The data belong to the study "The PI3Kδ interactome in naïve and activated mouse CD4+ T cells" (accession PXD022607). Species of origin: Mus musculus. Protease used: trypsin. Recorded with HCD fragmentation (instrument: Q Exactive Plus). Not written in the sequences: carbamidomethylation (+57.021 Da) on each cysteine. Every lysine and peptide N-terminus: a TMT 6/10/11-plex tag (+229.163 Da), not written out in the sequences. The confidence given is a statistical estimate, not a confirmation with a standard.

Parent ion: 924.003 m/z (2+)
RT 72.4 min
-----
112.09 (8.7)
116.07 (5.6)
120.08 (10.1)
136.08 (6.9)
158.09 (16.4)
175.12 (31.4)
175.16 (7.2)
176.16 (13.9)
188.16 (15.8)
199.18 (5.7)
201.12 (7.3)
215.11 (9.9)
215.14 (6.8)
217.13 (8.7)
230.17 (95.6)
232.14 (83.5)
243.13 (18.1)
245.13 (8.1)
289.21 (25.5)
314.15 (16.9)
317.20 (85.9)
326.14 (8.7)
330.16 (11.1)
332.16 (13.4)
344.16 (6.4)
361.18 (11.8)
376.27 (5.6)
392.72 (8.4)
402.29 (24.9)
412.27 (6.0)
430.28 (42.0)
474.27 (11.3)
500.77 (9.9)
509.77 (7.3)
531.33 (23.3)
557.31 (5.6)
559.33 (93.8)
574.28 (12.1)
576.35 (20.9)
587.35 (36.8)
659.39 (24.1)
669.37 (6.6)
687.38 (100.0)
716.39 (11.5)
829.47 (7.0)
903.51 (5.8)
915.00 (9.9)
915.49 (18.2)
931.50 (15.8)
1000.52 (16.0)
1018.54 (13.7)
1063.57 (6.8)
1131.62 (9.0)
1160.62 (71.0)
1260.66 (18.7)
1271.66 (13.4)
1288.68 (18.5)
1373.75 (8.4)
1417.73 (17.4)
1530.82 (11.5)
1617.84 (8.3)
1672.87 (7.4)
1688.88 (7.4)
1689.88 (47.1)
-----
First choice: SLEQPFSIELIEGR (prob. 0.99)
Modified residues: only the fixed ones | Theoretical neutral mass: 1846.0039 Da | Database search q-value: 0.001 | Residues whose order the peaks leave open: none
Annotation:
- y1, 175.12
- y2, 232.14
- y3, 361.18
- y4, 474.27
- y5, 587.35
- y6, 716.39
- y7, 829.47
- y9, 1063.57
- y10, 1160.62
- y11, 1288.68
- y12, 1417.73
- y13, 1530.82
- b1, 317.20
- b2, 430.28
- b3, 559.33
- b4, 687.38
- b6, 931.50
- b7, 1018.54
- b8, 1131.62
- b9, 1260.66
- b10, 1373.75
- y1-NH3, 158.09
- y2-NH3, 215.11
- y3-NH3, 344.16
- y11-NH3, 1271.66
- b2-H2O, 412.27
- b7-H2O, 1000.52
- a1, 289.21
- a2, 402.29
- a3, 531.33
- a4, 659.39
- a6, 903.51
- p-H2O 2+, 915.00
- p-NH3 2+, 915.49
- internal SI, 201.12
- internal LE-CO, 215.14
- internal PF-CO, 217.13
- internal LE, 243.13
- internal PF, 245.13
- internal PFS-H2O, 314.15
- internal SIE, 330.16
- internal PFS, 332.16
- internal PFSIE, 574.28
- imm(R-NH3), 112.09
- imm(F), 120.08
- intact tag, 230.17